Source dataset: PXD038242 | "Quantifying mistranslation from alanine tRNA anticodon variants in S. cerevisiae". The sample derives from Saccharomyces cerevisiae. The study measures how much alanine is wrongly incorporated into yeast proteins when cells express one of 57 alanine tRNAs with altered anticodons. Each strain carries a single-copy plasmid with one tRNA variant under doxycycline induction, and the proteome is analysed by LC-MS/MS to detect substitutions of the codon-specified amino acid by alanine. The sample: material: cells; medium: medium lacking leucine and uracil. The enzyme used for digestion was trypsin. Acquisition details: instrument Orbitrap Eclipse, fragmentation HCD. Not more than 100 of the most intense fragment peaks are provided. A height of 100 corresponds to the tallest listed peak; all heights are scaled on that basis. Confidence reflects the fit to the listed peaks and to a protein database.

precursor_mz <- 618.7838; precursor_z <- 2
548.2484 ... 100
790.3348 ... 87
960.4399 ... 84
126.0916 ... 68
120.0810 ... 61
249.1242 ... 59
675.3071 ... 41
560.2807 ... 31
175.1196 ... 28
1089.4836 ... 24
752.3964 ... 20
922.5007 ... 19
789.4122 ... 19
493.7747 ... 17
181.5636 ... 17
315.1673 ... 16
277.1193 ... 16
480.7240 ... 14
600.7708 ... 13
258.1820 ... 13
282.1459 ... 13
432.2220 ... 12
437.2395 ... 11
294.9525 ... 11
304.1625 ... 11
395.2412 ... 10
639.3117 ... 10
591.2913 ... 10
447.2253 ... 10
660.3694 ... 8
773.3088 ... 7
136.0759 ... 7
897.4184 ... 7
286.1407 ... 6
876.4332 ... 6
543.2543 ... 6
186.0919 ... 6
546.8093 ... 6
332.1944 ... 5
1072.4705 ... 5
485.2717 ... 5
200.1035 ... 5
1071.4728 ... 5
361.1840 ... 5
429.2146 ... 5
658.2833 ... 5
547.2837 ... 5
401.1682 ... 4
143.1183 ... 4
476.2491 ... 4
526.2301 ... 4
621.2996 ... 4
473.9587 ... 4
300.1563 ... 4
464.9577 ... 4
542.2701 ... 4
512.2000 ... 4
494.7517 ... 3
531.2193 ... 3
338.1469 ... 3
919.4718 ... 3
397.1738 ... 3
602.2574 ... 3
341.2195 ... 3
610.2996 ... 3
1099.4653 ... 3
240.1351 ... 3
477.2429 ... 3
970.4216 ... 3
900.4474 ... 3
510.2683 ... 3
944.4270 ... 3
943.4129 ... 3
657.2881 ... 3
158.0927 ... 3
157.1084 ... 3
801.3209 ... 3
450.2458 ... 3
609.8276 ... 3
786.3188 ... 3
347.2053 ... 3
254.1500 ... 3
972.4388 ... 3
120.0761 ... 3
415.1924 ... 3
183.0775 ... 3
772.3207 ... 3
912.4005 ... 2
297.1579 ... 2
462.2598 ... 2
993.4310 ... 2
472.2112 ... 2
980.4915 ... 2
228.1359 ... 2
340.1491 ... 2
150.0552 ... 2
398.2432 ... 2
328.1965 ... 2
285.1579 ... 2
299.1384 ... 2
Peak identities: 175.1196 [y1 +R]; 304.1625 [y2 +E]; 432.2220 [y3 +Q]; 560.2807 [y4 +Q]; 675.3071 [y5 +D]; 790.3348 [y6 +D]; 960.4399 [y7 +K[Acetyl]]; 480.7240 [y7++]; 1089.4836 [y8 +E]; 277.1193 [b2 +FE]; 447.2253 [b3 +K[Acetyl]]; 157.1084 [y1-H2O]; 158.0927 [y1-NH3]; 415.1924 [y3-NH3]; 542.2701 [y4-H2O]; 543.2543 [y4-NH3]; 658.2833 [y5-NH3]; 772.3207 [y6-H2O]; 773.3088 [y6-NH3]; 943.4129 [y7-NH3]; 472.2112 [y7-NH3++]; 1071.4728 [y8-H2O]; 429.2146 [b3-H2O]; 249.1242 [a2]; 282.1459 [int EK[Acetyl]-H2O]; 286.1407 [int K[Acetyl]D]; 300.1563 [int EK[Acetyl]]; 401.1682 [int K[Acetyl]DD]; 120.0810 [imm. F]; 126.0916 [imm. K(ac)-NH3]; 143.1183 [imm. K(ac)]; 1072.4705 [y8-H2O iso1]
Peptide: FEK[Acetyl]DDQQER (prob. 99%)
Monoisotopic mass: 1235.5418 Da | Error: +9.1 ppm | Bond coverage: 8 of 8 | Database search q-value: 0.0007 | Source protein: SIT4-associating protein SAP155 (SAP155, P43612) | Taxon: Saccharomyces cerevisiae | Order taken from the database: none